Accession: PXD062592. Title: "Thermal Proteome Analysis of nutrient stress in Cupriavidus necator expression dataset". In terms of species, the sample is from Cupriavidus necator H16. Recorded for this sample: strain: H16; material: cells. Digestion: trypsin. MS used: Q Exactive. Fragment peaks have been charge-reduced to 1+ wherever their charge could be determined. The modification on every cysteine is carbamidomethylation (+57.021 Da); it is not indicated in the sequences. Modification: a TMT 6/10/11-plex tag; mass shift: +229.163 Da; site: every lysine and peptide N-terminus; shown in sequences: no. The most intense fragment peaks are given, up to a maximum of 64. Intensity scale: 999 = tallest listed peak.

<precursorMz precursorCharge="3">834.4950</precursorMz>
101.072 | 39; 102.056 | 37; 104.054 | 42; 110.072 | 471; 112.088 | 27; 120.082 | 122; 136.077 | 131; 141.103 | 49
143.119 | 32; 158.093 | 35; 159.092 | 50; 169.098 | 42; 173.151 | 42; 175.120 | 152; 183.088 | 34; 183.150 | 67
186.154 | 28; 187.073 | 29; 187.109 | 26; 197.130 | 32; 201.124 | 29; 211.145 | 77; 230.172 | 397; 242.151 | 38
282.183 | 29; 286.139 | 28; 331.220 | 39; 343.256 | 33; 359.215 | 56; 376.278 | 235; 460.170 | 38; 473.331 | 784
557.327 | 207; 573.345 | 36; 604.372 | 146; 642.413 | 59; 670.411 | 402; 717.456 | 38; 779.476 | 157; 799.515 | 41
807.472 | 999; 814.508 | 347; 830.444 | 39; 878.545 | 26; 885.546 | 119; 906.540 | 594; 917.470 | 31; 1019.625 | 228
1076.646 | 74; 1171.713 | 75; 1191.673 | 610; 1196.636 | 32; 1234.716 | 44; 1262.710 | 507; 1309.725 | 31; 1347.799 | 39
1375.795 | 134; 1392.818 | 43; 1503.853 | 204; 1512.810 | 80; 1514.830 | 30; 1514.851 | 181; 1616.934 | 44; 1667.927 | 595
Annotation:
  376.28 y1 +K
  473.33 y2 +P
  604.37 y3 +M
  717.46 y4 +L
  814.51 y5 +P
  885.55 y6 +A
  557.33 b4
  670.41 b5 +I
  807.47 b6 +H
  906.54 b7 +V
  1019.63 b8 +I
  1076.65 b9 +G
  1191.67 b10 +D
  1262.71 b11 +A
  1375.80 b12 +I
  1503.85 b13 +Q
  1616.93 b14 +I
  642.41 a5
  779.48 a6
  878.55 a7
  1234.72 a11
  1347.80 a12
  141.10 internal AP-28
  169.10 internal AP
  183.15 internal PL-28
  187.07 internal DA
  211.15 internal PL
  242.15 internal IQ
  282.18 internal IAP
  286.14 internal IGD
  101.07 imm(Q)
  104.05 imm(M)
  110.07 imm(H)
  230.17 intact tag
Suggested sequence: AAANIHVIGDAIQIAPLMPK
Certainty: secure
Mods: only the fixed ones
Formula: C108[13C]8H195N27[15N]2O29S
Error: +1.1 ppm
Explained intensity: 77%
Bond coverage: 16 of 19
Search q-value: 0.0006
Protein's organism: Cupriavidus necator